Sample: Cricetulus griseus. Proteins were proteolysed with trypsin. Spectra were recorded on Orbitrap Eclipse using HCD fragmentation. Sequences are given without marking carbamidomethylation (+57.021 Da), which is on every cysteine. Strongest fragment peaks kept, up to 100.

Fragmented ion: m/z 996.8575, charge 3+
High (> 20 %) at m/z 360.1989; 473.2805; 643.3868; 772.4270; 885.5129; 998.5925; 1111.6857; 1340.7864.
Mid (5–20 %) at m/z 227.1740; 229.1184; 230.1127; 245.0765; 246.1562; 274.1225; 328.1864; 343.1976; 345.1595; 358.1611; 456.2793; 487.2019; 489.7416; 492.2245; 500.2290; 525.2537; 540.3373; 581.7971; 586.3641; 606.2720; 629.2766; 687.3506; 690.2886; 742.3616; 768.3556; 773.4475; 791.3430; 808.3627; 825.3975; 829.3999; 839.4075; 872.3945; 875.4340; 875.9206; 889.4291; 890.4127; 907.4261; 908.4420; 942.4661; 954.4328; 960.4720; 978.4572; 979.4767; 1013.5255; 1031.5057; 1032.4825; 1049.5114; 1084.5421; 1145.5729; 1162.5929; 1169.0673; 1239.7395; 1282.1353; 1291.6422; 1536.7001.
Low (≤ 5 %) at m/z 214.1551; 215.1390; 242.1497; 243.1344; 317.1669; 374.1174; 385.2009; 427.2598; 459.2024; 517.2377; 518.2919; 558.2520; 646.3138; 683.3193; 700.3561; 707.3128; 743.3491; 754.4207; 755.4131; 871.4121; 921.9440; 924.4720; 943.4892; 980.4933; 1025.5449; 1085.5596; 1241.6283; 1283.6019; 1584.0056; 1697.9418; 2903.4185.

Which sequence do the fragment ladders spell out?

The precursor is at m/z 996.8575, its charge is 3+, and its neutral mass is 2987.551 Da.

y series, C-terminal residue first, counted from water plus a proton (19.018):
y2 246.1562: +227.1384 = a gap that may be A + R, or L/I + N, or Q + V (this step gives no order)
y3 360.1989: +114.0427 = N
y4 473.2805: +113.0816 = L/I
y5 586.3641: +113.0836 = L/I
y6 643.3868: +57.0227 = G
y7 772.4270: +129.0402 = E
y8 885.5129: +113.0859 = L/I
y9 998.5925: +113.0796 = L/I
y10 1111.6857: +113.0932 = L/I
y11 1239.7395: +128.0538 = Q
y12 1340.7864: +101.0469 = T
y? 1697.9418: +357.1554 = a gap of unknown composition
Interval from the last y ion to the full peptide (MH+): 1290.62 = a gap of unknown composition

b-ion ladder, read starting at the N-terminus, from a single proton (1.007):
b? 274.1225: +273.1152 = a gap that may be C(+57.02) + L/I, or S + W (this step gives no order)
b? 345.1595: +71.0370 = A
b? 492.2245: +147.0650 = F
b? 606.2720: +114.0475 = N
b? 707.3128: +101.0408 = T
b? 808.3627: +101.0499 = T
b? 907.4261: +99.0634 = V
b? 978.4572: +71.0311 = A
b? 1049.5114: +71.0542 = A
b? 1162.5929: +113.0815 = L/I
b? 1291.6422: +129.0493 = E

These steps get as far as {273.1152}AFNTTVAALE{357.1554}TQLLLEGLLN{227.1384}, leaving the gaps open. L = Leu or Ile.

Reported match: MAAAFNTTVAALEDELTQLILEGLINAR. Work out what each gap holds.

MAA accounts for the 273.1152 gap (calc. 273.115).
DEL accounts for the 357.1554 gap (calc. 357.154).
AR accounts for the 227.1384 gap (calc. 227.138).
The peptide's calculated mass is 2987.564 Da.

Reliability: high, 99%
Fragment ions: 643.3868 [y6] | 885.5129 [y8] | 772.4270 [y7] | 998.5925 [y9] | 1111.6857 [y10] | 360.1989 [y3] | 473.2805 [y4] | 1340.7864 [y12] | 274.1225 [b3] | 978.4572 [b10] | 1049.5114 [b11] | 907.4261 [b9] | 1239.7395 [y11] | 889.4291 [b9-18] | 586.3641 [y5] | 345.1595 [b4] | 230.1127 [internal TQ] | 246.1562 [y2] | 245.0765 [internal ED] | 1032.4825 [b11-17] | 890.4127 [b9-17] | 808.3627 [b8] | 492.2245 [b5] | 358.1611 [internal LED] | 1162.5929 [b12] | 227.1740 [internal LI] | 606.2720 [b6] | 343.1976 [internal LTQ] | 960.4720 [b10-18] | 456.2793 [internal LTQL] | 487.2019 [internal LEDE] | 1291.6422 [b13] | 690.2886 [b7-17] | 1031.5057 [b11-18] | 1145.5729 [b12-17] | 791.3430 [b8-17] | 374.1174 [internal EDE] | 707.3128 [b7] | 243.1344 [internal LE] | 1697.9418 [y15] | 755.4131 [y7-17] | 215.1390 [internal LT] | 754.4207 [y7-18] | 242.1497 [internal QL] | 214.1551 [internal QL-28]